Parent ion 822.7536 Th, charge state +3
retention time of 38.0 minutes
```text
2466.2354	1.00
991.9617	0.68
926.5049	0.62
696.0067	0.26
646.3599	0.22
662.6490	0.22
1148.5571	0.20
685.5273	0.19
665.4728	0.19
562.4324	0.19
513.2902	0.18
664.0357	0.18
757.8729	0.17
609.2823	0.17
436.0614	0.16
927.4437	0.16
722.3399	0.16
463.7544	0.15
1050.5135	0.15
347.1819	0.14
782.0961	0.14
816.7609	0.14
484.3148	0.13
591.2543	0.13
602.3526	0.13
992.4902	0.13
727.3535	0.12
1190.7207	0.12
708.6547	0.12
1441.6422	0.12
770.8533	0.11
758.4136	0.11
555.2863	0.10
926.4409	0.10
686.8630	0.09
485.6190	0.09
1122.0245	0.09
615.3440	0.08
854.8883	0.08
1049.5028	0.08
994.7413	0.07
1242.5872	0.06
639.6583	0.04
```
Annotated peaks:
y8: 758.4136
y10: 926.5049
y10^2: 463.7544
y11^2: 513.2902
y18^2: 926.4409
y19^2: 991.9617
y22^2: 1148.5571
b5: 484.3148
b6: 615.3440
b13: 1441.6422
b14^2: 770.8533
Leading candidate: LGSLIMSC[Carbamidomethyl]ADQHQVPAGGALAVDR 0.90
Elemental formula: C103H172N32O34S2
Theoretical neutral mass: 2465.2155 Da
Bond coverage: 6 of 23
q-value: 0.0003
Protein match: Methylenetetrahydrofolate--tRNA-(uracil-5-)-methyltransferase TrmFO (trmFO, Q9A566)
Taxon: Caulobacter vibrioides
Order taken from the database: L1-G2, S3-I5, S7-Q13, P15-A16, G17-R24

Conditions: Sample organism: Caulobacter vibrioides NA1000. Sample details: strain: NA1000; medium: PYE. Proteins were digested with trypsin. The data come from timsTOF Pro.